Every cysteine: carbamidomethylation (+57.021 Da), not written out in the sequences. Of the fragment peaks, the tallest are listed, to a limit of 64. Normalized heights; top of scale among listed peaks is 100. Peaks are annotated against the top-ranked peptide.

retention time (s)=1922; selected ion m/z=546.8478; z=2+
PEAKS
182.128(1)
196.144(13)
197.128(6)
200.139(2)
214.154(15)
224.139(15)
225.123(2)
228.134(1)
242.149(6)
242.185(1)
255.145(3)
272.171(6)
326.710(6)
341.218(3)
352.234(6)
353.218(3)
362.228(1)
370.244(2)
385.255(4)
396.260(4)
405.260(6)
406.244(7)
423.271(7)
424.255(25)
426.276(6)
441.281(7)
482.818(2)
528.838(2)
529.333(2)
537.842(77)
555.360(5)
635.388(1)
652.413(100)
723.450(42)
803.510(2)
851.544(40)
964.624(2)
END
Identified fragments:
- y2 +PR, 272.17
- y3 +L, 385.26
- y5 +GI, 555.36
- y6 +P, 652.41
- y6 2+, 326.71
- y7 +A, 723.45
- y7 2+, 362.23
- y8 +K, 851.54
- y8 2+, 426.28
- y9 +L, 964.62
- y9 2+, 482.82
- b2 +QL, 242.15
- b3 +K, 370.24
- b4 +A, 441.28
- y2-NH3, 255.15
- y6-NH3, 635.39
- b2-H2O, 224.14
- b2-NH3, 225.12
- b3-H2O, 352.23
- b3-NH3, 353.22
- b4-H2O, 423.27
- b4-NH3, 424.26
- b8-H2O, 803.51
- a2, 214.15
- precursor-H2O 2+, 537.84
- internal-KA, 200.14
- internal-LK, 242.19
Candidate sequences: {"QLKAPGILPR": 0.99}
Mods: none | Chemical formula: C50H89N15O12 | Theoretical neutral mass: 1091.6815 Da | Matched intensity: 90% | Protein: ATP synthase subunit alpha (CTHT_0073120, G0SHR7) | Protein positions: 171-180 | Observed mass: 1091.681 Da | Cleavage: one end was not made by the enzyme

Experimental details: The sample material stems from Thermochaetoides thermophila. Sample details: material: purified mitochondrial complex I. Protease for the digest: trypsin. Precursors were fragmented using HCD; instrument: Orbitrap Fusion Lumos.